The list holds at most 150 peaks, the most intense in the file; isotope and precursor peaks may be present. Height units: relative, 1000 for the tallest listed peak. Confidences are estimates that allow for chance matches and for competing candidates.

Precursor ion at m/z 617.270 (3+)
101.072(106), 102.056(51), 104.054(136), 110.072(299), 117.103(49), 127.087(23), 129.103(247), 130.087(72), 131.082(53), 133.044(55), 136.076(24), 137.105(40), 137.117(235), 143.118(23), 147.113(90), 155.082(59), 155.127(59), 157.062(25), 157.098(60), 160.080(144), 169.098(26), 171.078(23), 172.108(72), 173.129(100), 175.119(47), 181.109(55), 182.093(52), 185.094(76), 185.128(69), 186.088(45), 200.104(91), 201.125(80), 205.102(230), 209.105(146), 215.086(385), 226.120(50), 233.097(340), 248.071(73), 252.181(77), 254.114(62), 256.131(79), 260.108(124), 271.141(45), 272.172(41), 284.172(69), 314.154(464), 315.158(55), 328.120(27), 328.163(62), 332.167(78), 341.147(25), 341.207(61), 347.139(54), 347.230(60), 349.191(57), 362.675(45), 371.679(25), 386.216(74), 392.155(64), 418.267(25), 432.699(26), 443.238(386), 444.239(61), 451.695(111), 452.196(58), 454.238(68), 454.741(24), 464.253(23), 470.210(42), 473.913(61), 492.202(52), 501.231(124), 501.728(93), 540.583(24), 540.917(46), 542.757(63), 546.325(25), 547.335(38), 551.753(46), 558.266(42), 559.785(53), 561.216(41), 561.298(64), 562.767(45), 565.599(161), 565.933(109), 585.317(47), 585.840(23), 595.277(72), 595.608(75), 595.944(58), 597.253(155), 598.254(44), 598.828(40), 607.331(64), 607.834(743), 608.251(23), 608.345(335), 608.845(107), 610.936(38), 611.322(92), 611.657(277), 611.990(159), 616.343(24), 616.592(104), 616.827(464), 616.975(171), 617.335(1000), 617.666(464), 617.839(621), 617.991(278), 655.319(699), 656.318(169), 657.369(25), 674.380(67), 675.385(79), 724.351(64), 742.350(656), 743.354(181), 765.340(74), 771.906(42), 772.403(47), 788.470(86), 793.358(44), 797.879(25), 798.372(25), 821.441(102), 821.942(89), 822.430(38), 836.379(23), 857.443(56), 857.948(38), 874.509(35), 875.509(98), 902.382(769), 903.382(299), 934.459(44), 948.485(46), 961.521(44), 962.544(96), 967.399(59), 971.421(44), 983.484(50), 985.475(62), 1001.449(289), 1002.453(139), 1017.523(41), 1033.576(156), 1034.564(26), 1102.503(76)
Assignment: C[+57.0215]PTNKM[+15.9949]TVC[+57.0215]SPDGPGGR - 0.90
Mods: carbamidomethylation on C1, oxidation on M6 and carbamidomethylation on C9
Calculated monoisotopic mass: 1848.7917 Da
Matched intensity: 26%
Backbone bonds with an ion: 9 of 16
Fragment matches: 104.054: imm(M) | 133.044: a1 | 175.119: y1 | 328.163: y7^2+ | 347.139: VC[+57.0215]S internal | 362.675: y8-18^2+ | 371.679: y8^2+ | 386.216: y4 | 443.238: y5 | 444.239: y5 13C | 451.695: y9^2+ | 452.196: y9^2+ 13C | 501.231: y10^2+ | 551.753: y11^2+ | 558.266: y6 | 595.944: p-64^3+ | 655.319: y7 | 656.318: y7 13C | 742.350: y8 | 743.354: y8 13C | 836.379: y16-18^2+ | 902.382: y9 | 903.382: y9 13C | 1001.449: y10 | 1002.453: y10 13C | 1102.503: y11

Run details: Species: Homo sapiens. Fragmentation mode: HCD.